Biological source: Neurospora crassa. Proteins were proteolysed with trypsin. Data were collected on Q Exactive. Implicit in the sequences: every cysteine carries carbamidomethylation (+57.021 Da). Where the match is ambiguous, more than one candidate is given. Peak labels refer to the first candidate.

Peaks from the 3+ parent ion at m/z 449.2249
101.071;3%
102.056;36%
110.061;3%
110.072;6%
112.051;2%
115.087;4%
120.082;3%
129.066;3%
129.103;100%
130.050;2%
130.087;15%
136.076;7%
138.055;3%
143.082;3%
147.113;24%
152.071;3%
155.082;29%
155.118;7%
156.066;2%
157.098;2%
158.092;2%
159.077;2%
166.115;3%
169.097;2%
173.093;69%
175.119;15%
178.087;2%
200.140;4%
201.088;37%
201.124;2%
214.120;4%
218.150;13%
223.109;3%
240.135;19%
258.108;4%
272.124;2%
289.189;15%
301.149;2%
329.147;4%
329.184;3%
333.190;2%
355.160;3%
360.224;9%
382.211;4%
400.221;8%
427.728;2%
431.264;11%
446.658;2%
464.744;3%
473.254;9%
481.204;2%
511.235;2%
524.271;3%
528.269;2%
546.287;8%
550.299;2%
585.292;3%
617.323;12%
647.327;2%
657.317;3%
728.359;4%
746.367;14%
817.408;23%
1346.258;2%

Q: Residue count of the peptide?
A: Number of residues: 14.

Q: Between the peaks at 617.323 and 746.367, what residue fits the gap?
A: The observed gap, 129.044, agrees with the residue mass of glutamate (E), 129.043.

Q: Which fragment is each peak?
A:
m/z 147.113: y1 +K
m/z 218.150: y2 +A
m/z 289.189: y3 +A
m/z 360.224: y4 +A
m/z 431.264: y5 +A
m/z 546.287: y6 +D
m/z 617.323: y7 +A
m/z 746.367: y8 +E
m/z 817.408: y9 +A
m/z 473.254: y10^2+ +K
m/z 201.088: b2 +AE
m/z 272.124: b3 +A
m/z 129.103: y1-18
m/z 130.087: y1-17
m/z 200.140: y2-18
m/z 201.124: y2-17
m/z 728.359: y8-18
m/z 464.744: y10-17^2+
m/z 173.093: a2
m/z 115.087: int AA-28
m/z 143.082: int AA
m/z 214.120: int AAA
m/z 258.108: int ADA
m/z 329.147: int ADAA
m/z 329.184: int AEK
m/z 400.221: int AEKA
m/z 102.056: immonium E

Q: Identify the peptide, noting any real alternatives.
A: AEAEKAEADAAAAK
Confidence in the match: secure, 99%

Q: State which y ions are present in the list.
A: y1, y2, y3, y4, y5, y6, y7, y8, y9 and y10.

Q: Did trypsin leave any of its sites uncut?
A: 1 left uncut: after K5.

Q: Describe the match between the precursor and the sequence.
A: Since the calculated m/z is 449.2247, the error works out to +0.6 ppm.